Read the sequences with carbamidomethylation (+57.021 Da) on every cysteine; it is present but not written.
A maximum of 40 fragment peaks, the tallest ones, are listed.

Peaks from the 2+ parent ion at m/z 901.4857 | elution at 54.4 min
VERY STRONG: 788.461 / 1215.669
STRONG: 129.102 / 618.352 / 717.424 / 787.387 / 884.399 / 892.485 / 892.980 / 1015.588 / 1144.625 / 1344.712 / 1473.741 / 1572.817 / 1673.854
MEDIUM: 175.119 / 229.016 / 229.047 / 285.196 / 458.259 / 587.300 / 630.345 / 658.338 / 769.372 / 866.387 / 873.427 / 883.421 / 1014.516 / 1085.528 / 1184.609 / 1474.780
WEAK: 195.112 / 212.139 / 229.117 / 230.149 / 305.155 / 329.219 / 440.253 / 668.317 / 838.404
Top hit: KTVEEAENIAVTSGVVR [99%]
Elemental formula: C76H132N22O28; Precursor error: -0.7 ppm; Backbone bonds with an ion: 11 of 16; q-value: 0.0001; Protein: Gamma-synuclein (SNCG, O76070); Residues: 80-96; Taxon: Homo sapiens; Precursor neutral mass: 1800.957 Da
Fragment assignments:
175.119	y1
212.139	b2-18
229.117	internal-VE
230.149	b2
329.219	b3
440.253	b4-18
458.259	b4
587.300	b5
618.352	y6
630.345	a6
658.338	b6
717.424	y7
769.372	b7-18
787.387	b7
788.461	y8
883.421	b8-18
884.399	b8-17
892.485	precursor-18^2
892.980	precursor-17^2
1014.516	b9
1015.588	y10
1085.528	b10
1144.625	y11
1184.609	b11
1215.669	y12
1344.712	y13
1473.741	y14
1572.817	y15
1673.854	y16

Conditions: Sample from Homo sapiens. Experimental condition: material: frontal cortex; clinical group: Alzheimer's disease. Proteins were cut into peptides with Lys-N. The measurements used Orbitrap Eclipse as the mass spectrometer and HCD for fragmentation.